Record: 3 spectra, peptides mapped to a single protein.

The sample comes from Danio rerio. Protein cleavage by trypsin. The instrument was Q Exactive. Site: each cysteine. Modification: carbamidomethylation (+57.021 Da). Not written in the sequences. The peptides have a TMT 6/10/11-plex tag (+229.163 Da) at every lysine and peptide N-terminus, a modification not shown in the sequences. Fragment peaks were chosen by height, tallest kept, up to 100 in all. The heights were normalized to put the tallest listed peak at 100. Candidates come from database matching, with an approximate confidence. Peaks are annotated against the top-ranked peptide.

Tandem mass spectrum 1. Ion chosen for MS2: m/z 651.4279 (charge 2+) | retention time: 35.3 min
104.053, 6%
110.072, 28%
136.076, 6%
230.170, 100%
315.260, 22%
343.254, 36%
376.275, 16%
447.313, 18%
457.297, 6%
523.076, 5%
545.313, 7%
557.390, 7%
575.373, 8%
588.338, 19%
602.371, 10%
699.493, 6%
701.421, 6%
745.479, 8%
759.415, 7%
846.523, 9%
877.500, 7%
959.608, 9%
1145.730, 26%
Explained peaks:
- 230.170: intact tag
- 315.260: a1
- 343.254: b1
- 376.275: y1
- 447.313: y2
- 557.390: b3
- 575.373: y3
- 745.479: y5
- 846.523: y6
- 959.608: y7
Match: IITGIQAK
Estimated probability: 0.99

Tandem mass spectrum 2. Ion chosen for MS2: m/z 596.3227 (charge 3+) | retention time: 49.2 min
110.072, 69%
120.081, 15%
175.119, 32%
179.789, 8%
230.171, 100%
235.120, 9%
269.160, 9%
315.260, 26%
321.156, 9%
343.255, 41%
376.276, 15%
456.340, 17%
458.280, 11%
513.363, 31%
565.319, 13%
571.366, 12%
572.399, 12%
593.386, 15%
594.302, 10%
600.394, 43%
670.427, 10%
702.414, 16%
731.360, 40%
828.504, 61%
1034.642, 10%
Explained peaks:
- 110.072: imm. H
- 175.119: y1
- 230.171: intact tag
- 315.260: a1
- 321.156: y2-17
- 343.255: b1
- 456.340: b2
- 513.363: b3
- 572.399: a4
- 594.302: y4
- 600.394: b4
- 731.360: y5
- 828.504: b6
Match: LLGSLDIDHQQYR
Estimated probability: 0.99

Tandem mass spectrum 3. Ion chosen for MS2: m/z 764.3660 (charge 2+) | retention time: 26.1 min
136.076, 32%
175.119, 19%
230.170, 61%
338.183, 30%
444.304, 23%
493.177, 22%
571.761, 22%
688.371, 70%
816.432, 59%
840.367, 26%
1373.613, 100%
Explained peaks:
- 136.076: imm. Y
- 175.119: y1
- 230.170: intact tag
- 338.183: y2
- 444.304: b2
- 688.371: b4
- 816.432: b5
- 840.367: y6
Match: TLEDQMNEYR
Estimated probability: 0.99

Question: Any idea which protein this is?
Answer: Myosin heavy chain 7-like isoform X1 (myh7l, A0AC58H620).